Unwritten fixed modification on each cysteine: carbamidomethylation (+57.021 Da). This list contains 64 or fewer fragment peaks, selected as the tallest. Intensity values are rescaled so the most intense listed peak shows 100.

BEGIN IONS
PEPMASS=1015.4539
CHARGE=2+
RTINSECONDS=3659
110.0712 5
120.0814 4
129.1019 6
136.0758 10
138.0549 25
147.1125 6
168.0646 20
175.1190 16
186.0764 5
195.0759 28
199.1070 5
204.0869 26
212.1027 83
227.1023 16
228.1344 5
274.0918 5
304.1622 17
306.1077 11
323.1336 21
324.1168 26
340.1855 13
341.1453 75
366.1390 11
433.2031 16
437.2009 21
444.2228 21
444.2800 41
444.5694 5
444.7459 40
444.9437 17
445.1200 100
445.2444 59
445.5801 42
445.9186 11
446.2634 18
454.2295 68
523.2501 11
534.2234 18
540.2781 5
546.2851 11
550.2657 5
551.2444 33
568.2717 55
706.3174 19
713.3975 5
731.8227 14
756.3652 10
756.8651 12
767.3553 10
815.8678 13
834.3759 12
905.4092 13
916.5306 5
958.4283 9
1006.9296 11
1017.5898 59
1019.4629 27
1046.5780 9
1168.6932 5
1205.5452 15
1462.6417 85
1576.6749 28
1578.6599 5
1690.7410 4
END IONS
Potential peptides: {"NPELNPCSVNAQCIEER": 0.99}
Modified residues: only the fixed ones | Mass error: -3.0 ppm | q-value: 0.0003 | Source protein: Thrombospondin-4 (THBS4, P35443) | Protein positions: 426-442 | Observed mass: 2028.893 Da
Peak labels: 175.1190 y1; 304.1622 y2; 433.2031 y3; 546.2851 y4; 706.3174 y5; 834.3759 y6; 905.4092 y7; 1019.4629 y8; 1205.5452 y10; 1462.6417 y12; 731.8227 y12 2+; 1576.6749 y13; 958.4283 y16 2+; 212.1027 b2; 341.1453 b3; 454.2295 b4; 568.2717 b5; 195.0759 b2-NH3; 323.1336 b3-H2O; 324.1168 b3-NH3; 437.2009 b4-NH3; 550.2657 b5-H2O; 551.2444 b5-NH3; 540.2781 a5; 1006.9296 p-NH3 2+; 199.1070 internal-PE-CO; 227.1023 internal-PE; 228.1344 internal-LN; 340.1855 internal-PEL

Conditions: organism=Homo sapiens. Sample details: material: blood plasma; clinical group: intubated premature infant with lung injury. The digesting enzyme was trypsin. The spectra come from Q Exactive, and fragmentation was by HCD.